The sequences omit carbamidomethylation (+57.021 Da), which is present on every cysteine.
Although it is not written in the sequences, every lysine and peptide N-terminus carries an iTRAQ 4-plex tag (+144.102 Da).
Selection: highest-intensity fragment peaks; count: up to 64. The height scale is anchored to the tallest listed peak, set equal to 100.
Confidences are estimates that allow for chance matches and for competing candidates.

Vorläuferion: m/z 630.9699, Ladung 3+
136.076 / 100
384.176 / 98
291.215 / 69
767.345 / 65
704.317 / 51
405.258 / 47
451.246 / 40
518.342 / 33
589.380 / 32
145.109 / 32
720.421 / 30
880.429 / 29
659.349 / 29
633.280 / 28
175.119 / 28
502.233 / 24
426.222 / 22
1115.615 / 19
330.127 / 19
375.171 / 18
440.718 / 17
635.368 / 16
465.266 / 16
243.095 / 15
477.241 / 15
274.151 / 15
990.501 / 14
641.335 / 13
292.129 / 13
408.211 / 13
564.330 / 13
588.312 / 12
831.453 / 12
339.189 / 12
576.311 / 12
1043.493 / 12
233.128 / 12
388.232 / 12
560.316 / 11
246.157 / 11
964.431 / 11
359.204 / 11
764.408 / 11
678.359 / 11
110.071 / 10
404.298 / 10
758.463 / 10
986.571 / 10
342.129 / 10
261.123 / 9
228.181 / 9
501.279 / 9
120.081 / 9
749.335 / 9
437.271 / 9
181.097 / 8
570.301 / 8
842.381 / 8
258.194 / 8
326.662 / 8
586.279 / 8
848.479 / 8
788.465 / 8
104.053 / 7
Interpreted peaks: 291.22 is y(1) | 451.25 is y(2) | 564.33 is y(3) | 635.37 is y(4) | 764.41 is y(5) | 274.15 is b(1) | 502.23 is b(3) | 633.28 is b(4) | 704.32 is b(5) | 964.43 is b(7) | 246.16 is a(1) | 104.05 is imm M | 136.08 is imm Y | 145.11 is intact tag
Peptide candidates:
1. ENNMAPYYEALCK	0.99
Elemental formula: C77[13C]6H127N19[15N]2O25S2
Error: -0.9 ppm
Share of listed intensity explained: 33%
Cleavages seen: 10 of 12
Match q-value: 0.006
Protein's organism: Mus musculus
Stretches of unproven order: P6-Y7

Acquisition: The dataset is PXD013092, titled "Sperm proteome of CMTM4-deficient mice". The sample was prepared from Mus musculus. Conditions of this sample: material: sperm; itraq mix: Cmtm4 knockout and wild type. Digest: trypsin. The spectra were recorded on Q Exactive.